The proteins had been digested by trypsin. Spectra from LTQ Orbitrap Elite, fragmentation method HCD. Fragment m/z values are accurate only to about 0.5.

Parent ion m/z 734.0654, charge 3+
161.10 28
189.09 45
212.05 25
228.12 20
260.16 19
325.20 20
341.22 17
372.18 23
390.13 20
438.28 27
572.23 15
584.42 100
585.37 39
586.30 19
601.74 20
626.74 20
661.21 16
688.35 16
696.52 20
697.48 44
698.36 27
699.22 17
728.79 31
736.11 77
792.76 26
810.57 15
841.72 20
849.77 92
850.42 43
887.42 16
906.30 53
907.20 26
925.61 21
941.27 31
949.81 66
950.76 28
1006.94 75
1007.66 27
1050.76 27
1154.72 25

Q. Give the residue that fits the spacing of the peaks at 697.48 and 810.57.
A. A gap of 113.09 fits leucine or isoleucine (L/I), residue mass 113.08.

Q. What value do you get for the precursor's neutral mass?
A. It is 2199.174 Da, since (m/z − 1.00728) × 3 gives that value.

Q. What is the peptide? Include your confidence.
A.
1) TSNSINISTKNDDIIPNIIK, probability 0.99

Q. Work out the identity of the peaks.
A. [(260.16, "y2"), (584.42, "y5"), (697.48, "y6"), (810.57, "y7"), (925.61, "y8"), (1154.72, "y10"), (736.11, "y13^2"), (792.76, "y14^2"), (849.77, "y15^2"), (906.30, "y16^2"), (949.81, "y17^2"), (1006.94, "y18^2"), (189.09, "b2"), (390.13, "b4"), (372.18, "b4-H2O"), (161.10, "a2"), (585.37, "y5 13C")]

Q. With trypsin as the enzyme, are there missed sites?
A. Yes: after K10 (1 in all).

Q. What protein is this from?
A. Peptidase S1 and S6 chymotrypsin/Hap (Ccel_1719, B8I2S7, Ruminiclostridium cellulolyticum), residues 66 to 85.

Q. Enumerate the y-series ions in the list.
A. y2, y5, y6, y7, y8, y10, y13, y14, y15, y16, y17 and y18.

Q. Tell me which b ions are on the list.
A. b2 and b4.